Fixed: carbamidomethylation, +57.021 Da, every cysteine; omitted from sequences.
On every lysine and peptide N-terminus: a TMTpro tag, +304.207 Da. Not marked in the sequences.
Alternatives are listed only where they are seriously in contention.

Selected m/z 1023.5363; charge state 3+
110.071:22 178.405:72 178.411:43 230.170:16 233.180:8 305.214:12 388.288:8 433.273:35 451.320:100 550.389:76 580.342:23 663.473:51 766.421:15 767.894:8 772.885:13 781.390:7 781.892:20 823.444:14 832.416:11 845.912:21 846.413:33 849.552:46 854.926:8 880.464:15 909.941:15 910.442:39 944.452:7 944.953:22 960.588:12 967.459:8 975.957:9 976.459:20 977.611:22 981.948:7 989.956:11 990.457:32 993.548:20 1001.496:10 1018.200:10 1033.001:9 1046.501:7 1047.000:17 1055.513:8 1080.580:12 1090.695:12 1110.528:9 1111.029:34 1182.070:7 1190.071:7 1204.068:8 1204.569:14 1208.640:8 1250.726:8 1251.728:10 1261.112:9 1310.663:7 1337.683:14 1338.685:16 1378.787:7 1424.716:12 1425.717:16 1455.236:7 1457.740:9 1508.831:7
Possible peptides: {"QFWGGLSQESHEQCIQWIVK": 0.99}
Elemental formula: C127[13C]14H212N32[15N]4O38S; Calculated mass: 3067.5835 Da; Precursor error: +1.2 ppm; Bonds covered: 19 of 19; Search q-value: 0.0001; Source protein: Mediator of RNA polymerase II transcription subunit 23 (MED23, Q9ULK4); Organism: Homo sapiens; Precursor neutral mass: 3067.587 Da
Peak assignments:
110.071 22 imm. H
178.405 72 n/a
178.411 43 n/a
230.170 16 n/a
233.180 8 n/a
305.214 12 tag ion
388.288 8 n/a
433.273 35 b1
451.320 100 y1
550.389 76 y2
580.342 23 b2
663.473 51 y3
766.421 15 b3
767.894 8 n/a
772.885 13 n/a
781.390 7 b11++
781.892 20 n/a
823.444 14 b4
832.416 11 n/a
845.912 21 b12++
846.413 33 b12++ isotope
849.552 46 y4
854.926 8 n/a
880.464 15 b5
909.941 15 b13++
910.442 39 n/a
944.452 7 n/a
944.953 22 n/a
960.588 12 y5-NH3
967.459 8 n/a
975.957 9 n/a
976.459 20 n/a
977.611 22 y5
981.948 7 n/a
989.956 11 b14++
990.457 32 n/a
993.548 20 b6
1001.496 10 n/a
1018.200 10 n/a
1033.001 9 n/a
1046.501 7 b15++
1047.000 17 b15++ isotope
1055.513 8 n/a
1080.580 12 b7
1090.695 12 y6
1110.528 9 b16++
1111.029 34 n/a
1182.070 7 n/a
1190.071 7 n/a
1204.068 8 n/a
1204.569 14 n/a
1208.640 8 b8
1250.726 8 y7
1251.728 10 y7 isotope
1261.112 9 n/a
1310.663 7 n/a
1337.683 14 b9
1338.685 16 b9 isotope
1378.787 7 y8
1424.716 12 b10
1425.717 16 b10 isotope
1455.236 7 n/a
1457.740 9 n/a
1508.831 7 n/a

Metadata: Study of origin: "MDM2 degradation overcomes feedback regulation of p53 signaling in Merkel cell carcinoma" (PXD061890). The sample was taken from Homo sapiens. The sample was digested using trypsin. MS/MS on Orbitrap Fusion Lumos, fragmentation by HCD.